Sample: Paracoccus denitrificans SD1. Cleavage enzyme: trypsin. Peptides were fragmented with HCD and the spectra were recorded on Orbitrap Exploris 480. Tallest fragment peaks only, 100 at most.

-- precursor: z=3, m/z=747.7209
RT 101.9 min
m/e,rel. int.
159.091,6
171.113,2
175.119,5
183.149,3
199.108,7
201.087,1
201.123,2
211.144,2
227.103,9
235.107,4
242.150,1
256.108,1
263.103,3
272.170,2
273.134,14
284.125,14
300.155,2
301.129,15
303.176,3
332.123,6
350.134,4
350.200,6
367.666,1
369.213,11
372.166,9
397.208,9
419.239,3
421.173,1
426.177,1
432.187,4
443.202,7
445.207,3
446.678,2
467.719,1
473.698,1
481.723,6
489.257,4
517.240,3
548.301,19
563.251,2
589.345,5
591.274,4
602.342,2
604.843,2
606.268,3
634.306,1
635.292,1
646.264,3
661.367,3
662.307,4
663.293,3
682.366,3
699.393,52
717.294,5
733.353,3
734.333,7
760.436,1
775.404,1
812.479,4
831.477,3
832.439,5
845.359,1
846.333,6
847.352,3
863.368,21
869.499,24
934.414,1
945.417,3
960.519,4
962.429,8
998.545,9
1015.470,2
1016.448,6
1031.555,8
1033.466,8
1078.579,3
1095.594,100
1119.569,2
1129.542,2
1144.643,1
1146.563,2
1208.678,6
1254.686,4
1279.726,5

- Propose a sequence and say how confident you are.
  NWAAYGAEVALPEGLPLWQR, 99%

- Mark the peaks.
  y9 1095.594; y5 699.393; y7 869.499; b8 863.368; y9(2+) 548.301; b2 301.129; int PEG 284.125; a2 273.134; b3 372.166; int LPEG 397.208; int PE 227.103; y8 998.545; b9 962.429; b10 1033.466; int PE-CO 199.108; b7 734.333; b4 443.202; imm. W 159.091; b10-NH3 1016.448; y10 1208.678; b8-NH3 846.333; y5(2+) 350.200; y1 175.119; y11 1279.726; b7-NH3 717.294; y3 489.257; y6 812.479; int AY 235.107; b5 606.268; b6 663.293; y9-NH3 1078.579; b9-NH3 945.417; y5-NH3 682.366; int LP-CO 183.149; b6-NH3 646.264; y2 303.176; b10-H2O 1015.470; y4 602.342; int LP 211.144; y10(2+) 604.843; int AEV 300.155; b11-NH3 1129.542; b11 1146.563; int VA 171.113; a6 635.292; b4-NH3 426.177; int AE 201.087; b8-H2O 845.359; int YGAE 421.173

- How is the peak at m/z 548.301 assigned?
  The annotation at m/z 548.301 is y9(2+), which stands for the last 9 residues (PEGLPLWQR), charge 2+.